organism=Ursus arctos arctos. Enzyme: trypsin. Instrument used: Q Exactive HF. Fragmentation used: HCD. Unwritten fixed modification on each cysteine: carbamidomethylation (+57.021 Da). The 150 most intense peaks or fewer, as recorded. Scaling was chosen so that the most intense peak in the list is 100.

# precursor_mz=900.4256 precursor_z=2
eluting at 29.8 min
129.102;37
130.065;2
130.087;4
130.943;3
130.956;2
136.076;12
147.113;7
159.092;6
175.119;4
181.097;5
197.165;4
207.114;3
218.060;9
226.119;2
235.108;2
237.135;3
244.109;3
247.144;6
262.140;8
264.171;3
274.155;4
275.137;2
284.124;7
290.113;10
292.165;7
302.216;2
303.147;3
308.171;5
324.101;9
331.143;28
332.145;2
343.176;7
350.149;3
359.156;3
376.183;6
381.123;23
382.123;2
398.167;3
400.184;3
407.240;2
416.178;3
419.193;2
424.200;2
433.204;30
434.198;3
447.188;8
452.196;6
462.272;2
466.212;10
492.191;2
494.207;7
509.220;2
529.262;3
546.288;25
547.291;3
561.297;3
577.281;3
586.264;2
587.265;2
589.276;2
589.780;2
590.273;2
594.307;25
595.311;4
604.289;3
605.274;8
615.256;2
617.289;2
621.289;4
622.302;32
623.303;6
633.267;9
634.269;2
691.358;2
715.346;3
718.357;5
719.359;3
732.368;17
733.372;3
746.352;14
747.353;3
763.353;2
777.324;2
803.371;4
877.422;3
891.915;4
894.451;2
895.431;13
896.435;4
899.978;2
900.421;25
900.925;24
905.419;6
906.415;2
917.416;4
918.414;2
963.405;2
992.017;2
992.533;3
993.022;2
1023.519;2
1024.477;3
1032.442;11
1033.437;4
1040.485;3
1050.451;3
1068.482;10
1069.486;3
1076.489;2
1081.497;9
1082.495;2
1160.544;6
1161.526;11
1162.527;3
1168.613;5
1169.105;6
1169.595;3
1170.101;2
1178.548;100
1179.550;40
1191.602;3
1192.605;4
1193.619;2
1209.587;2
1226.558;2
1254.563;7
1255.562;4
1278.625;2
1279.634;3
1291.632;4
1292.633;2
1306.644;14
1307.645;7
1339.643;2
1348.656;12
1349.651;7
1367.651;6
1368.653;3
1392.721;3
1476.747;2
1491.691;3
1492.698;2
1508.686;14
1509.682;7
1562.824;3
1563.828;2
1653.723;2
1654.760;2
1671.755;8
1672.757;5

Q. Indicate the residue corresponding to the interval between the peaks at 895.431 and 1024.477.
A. The residue matching the gap of 129.046 is glutamate (E), residue mass 129.043.

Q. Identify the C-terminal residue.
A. Lysine, i.e. K.

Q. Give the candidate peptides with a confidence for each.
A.
  KYCGLPGEYWLGNDK 99%

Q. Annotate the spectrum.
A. y1 (147.113) | y2 (262.140) | y3 (376.183) | y4 (433.204) | y5 (546.288) | y6 (732.368) | y7 (895.431) | y8 (1024.477) | y9 (1081.497) | y10 (1178.548) | y10²⁺ (589.780) | y11 (1291.632) | y12 (1348.656) | y13 (1508.686) | y14 (1671.755) | b2 (292.165) | b3 (452.196) | b4 (509.220) | b5 (622.302) | b8 (905.419) | b9 (1068.482) | b10 (1254.563) | b11 (1367.651) | b14 (1653.723) | y1-H2O (129.102) | y1-NH3 (130.087) | y3-NH3 (359.156) | y4-NH3 (416.178) | y5-NH3 (529.262) | y6-NH3 (715.346) | y7-H2O (877.422) | y10-H2O (1160.544) | y10-NH3 (1161.526) | b2-H2O (274.155) | b2-NH3 (275.137) | b4-NH3 (492.191) | b5-H2O (604.289) | b5-NH3 (605.274) | a2 (264.171) | a3 (424.200) | a5 (594.307) | a9 (1040.485) | a11 (1339.643) | precursor-NH3²⁺ (891.915) | precursor²⁺ (900.421) | int(CG) (218.060) | int(PGE) (284.124) | int(YC) (324.101) | int(CGL) (331.143) | int(YW) (350.149) | int(YCG) (381.123) | int(LGND) (400.184) | int(PGEY) (447.188) | int(YCGL) (494.207) | int(PGEYW) (633.267) | int(PGEYWL) (746.352) | imm Y (136.076) | imm W (159.092) | int(CGL) M+1 (332.145) | int(YCG) M+1 (382.123) | y5 M+1 (547.291) | a5 M+1 (595.311) | b5 M+1 (623.303) | int(PGEYW) M+1 (634.269) | y6 M+1 (733.372) | int(PGEYWL) M+1 (747.353) | y7 M+1 (896.435) | precursor²⁺ M+1 (900.925) | b8 M+1 (906.415) | b9 M+1 (1069.486) | y9 M+1 (1082.495) | y10-NH3 M+1 (1162.527) | y10 M+1 (1179.550) | b10 M+1 (1255.562) | y11 M+1 (1292.633) | y12 M+1 (1349.651) | b11 M+1 (1368.653) | y13 M+1 (1509.682) | y14 M+1 (1672.757)

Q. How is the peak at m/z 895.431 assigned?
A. m/z 895.431: y7, the last 7 residues (YWLGNDK), charge 1+.

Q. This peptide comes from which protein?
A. Fibrinogen beta chain (FGB, A0A452RFN2, Ursus americanus), residues 95 to 109; the same sequence is also encoded elsewhere (other genes: 1).

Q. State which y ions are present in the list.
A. y1, y2, y3, y4, y5, y6, y7, y8, y9, y10, y11, y12, y13 and y14.

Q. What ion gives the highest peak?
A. m/z 1178.548, ion y10, the last 10 residues (PGEYWLGNDK), charge 1+.